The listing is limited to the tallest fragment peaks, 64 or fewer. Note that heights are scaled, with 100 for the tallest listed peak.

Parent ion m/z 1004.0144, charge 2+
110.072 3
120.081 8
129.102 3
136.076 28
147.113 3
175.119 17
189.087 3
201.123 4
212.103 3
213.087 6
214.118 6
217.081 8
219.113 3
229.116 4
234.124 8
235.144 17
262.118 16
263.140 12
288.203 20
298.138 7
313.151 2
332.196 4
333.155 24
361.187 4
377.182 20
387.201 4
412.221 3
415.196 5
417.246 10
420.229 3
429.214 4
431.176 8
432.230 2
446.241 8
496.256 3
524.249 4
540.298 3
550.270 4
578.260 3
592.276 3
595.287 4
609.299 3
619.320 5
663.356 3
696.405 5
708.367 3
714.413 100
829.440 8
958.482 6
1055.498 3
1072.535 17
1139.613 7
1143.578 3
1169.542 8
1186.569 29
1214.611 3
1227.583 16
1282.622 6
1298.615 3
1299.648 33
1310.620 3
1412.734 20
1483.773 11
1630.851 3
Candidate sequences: {"YVNFALLNNEDPTVEIR": "secure"}
Elemental formula: C90H139N23O29
Monoisotopic mass: 2006.0109 Da
Matched intensity: 81%
Bonds covered: 13 of 16
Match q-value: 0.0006
Order not shown by the fragments: Y1-V2, P12-V14
Marked peaks:
110.072 3 ?
120.081 8 imm F
129.102 3 ?
136.076 28 imm Y
147.113 3 ?
175.119 17 y(1)
189.087 3 ?
201.123 4 internal TV
212.103 3 ?
213.087 6 internal DP
214.118 6 internal VN
217.081 8 ?
219.113 3 internal FA
229.116 4 internal VE
234.124 8 internal NF-CO
235.144 17 a(2)
262.118 16 internal NF
263.140 12 b(2)
288.203 20 y(2)
298.138 7 ?
313.151 2 ?
332.196 4 internal FAL
333.155 24 internal NFA
361.187 4 internal VNF
377.182 20 b(3)
387.201 4 ?
412.221 3 ?
415.196 5 ?
417.246 10 y(3)
420.229 3 ?
429.214 4 ?
431.176 8 ?
432.230 2 ?
446.241 8 internal NFAL
496.256 3 a(4)
524.249 4 b(4)
540.298 3 internal PTVEI
550.270 4 ?
578.260 3 b(5)-NH3
592.276 3 ?
595.287 4 b(5)
609.299 3 ?
619.320 5 ?
663.356 3 ?
696.405 5 y(6)-H2O
708.367 3 b(6)
714.413 100 y(6)
829.440 8 y(7)
958.482 6 y(8)
1055.498 3 y(9)-NH3
1072.535 17 y(9)
1139.613 7 ?
1143.578 3 ?
1169.542 8 y(10)-NH3
1186.569 29 y(10)
1214.611 3 ?
1227.583 16 ?
1282.622 6 y(11)-NH3
1298.615 3 ?
1299.648 33 y(11)
1310.620 3 ?
1412.734 20 y(12)
1483.773 11 y(13)
1630.851 3 y(14)

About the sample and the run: The study's record names Spodoptera frugiperda and Trichoplusia ni. Digestion: trypsin. Processing: isotope clusters collapsed and converted to charge 1; other peaks left as measured.